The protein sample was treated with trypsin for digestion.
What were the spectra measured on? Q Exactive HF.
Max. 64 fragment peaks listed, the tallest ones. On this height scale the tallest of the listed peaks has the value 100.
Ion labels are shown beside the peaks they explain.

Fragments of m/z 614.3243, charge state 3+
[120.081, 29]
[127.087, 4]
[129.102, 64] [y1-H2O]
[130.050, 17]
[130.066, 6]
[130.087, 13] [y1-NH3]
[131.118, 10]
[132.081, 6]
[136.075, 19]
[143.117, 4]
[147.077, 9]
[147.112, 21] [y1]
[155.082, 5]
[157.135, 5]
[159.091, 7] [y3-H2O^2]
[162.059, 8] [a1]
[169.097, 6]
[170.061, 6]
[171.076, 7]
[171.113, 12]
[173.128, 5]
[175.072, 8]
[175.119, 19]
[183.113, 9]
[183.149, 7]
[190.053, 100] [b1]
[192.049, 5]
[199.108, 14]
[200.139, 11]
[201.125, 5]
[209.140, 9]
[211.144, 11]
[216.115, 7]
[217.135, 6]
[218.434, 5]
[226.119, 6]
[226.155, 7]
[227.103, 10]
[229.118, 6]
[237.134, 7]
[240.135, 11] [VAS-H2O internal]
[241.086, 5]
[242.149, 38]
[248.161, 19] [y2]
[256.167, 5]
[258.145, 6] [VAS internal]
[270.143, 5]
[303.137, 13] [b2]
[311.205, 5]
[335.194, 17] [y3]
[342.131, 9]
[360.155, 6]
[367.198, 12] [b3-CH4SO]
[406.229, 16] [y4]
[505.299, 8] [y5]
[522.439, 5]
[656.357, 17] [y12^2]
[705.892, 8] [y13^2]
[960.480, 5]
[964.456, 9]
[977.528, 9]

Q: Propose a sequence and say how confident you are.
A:
1. [+42.0106]-M[+15.9949]LQVPVREHSTVASTK	firm

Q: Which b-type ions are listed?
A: b1 and b2.

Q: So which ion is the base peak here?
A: Assignment for m/z 190.053: b1, i.e. the first residue (M), charge 1+.

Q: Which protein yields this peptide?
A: Mannose-1-phosphate guanyltransferase (Aud_004741, A0A8E0UWE4, Aspergillus udagawae), residues 1 to 16; the same sequence is also encoded elsewhere (other genes: 1).